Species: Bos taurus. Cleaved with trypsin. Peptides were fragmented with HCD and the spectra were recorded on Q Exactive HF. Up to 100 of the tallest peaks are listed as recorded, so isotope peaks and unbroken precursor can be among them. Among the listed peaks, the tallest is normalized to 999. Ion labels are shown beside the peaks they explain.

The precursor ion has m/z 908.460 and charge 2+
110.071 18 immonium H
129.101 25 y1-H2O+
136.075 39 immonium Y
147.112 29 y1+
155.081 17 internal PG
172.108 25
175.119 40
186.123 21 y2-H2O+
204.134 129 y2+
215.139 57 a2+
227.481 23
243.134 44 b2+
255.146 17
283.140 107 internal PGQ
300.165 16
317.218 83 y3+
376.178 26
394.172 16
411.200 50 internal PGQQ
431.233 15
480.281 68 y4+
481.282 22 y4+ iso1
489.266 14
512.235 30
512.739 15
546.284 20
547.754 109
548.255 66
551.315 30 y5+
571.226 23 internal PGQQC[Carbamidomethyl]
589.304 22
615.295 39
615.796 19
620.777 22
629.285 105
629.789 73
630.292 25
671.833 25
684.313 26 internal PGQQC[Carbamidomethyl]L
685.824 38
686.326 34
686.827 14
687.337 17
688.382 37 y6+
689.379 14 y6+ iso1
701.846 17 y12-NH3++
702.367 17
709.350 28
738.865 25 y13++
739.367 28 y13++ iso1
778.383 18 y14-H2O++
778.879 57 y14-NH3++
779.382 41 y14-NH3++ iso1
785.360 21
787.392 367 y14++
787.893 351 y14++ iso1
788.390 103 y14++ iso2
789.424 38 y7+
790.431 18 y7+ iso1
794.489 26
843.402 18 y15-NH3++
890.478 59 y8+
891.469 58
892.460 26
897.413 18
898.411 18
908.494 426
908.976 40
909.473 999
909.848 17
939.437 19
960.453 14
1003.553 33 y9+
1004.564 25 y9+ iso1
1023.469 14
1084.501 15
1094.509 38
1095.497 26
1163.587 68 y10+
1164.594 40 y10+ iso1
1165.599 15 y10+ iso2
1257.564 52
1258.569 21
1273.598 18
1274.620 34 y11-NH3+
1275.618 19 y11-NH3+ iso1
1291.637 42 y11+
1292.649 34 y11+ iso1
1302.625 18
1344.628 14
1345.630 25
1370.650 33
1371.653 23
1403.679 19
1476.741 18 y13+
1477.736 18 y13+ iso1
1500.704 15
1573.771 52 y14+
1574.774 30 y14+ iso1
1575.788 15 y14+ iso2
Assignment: LEPGQQC[Carbamidomethyl]LTTHAYIGK (confident)
Mods: carbamidomethylation on C7 | Formula: C79H126N22O25S | Matched intensity: 45% | Backbone bonds with an ion: 13 of 15 | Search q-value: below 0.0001 | Protein's organism: Bos taurus | Residues the ladder does not order: L1-E2, G4-Q5